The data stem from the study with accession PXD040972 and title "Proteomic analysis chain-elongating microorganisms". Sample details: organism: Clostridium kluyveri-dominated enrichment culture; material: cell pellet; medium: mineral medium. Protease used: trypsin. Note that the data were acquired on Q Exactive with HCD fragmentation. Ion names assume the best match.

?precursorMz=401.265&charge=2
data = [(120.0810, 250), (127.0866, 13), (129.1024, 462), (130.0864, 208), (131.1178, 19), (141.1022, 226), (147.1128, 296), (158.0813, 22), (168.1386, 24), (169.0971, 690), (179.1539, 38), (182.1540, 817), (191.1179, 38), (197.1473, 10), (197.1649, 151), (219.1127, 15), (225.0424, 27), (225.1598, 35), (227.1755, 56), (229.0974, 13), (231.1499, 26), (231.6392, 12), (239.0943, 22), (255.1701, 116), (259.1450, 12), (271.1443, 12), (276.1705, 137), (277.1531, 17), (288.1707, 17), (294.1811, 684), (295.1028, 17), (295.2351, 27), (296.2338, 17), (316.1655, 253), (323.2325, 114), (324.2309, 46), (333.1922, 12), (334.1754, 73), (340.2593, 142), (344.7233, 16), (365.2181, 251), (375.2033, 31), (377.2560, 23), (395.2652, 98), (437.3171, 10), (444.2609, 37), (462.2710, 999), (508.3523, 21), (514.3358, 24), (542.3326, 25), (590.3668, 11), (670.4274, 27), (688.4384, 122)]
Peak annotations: 147.1128 is y1 +K; 294.1811 is y2 +F; 365.2181 is y3 +A; 462.2710 is y4 +P; 231.6392 is y4++; 688.4384 is y6 +LI; 344.7233 is y6++; 227.1755 is b2 +IL; 340.2593 is b3 +I; 437.3171 is b4 +P; 508.3523 is b5 +A; 129.1024 is y1-H2O; 130.0864 is y1-NH3; 276.1705 is y2-H2O; 277.1531 is y2-NH3; 444.2609 is y4-H2O; 141.1022 is internal PA-CO; 169.0971 is internal PA; 191.1179 is internal AF-CO; 219.1127 is internal AF; 316.1655 is internal PAF; 324.2309 is internal LIP; 395.2652 is internal LIPA; 120.0810 is imm. F
Ranking:
1) ILIPAFK	near certain, 99%
PTMs: none | Formula: C41H68N8O8 | Calculated monoisotopic mass: 800.5160 Da | Backbone bonds with an ion: 6 of 6 | Precursor neutral mass: 800.515 Da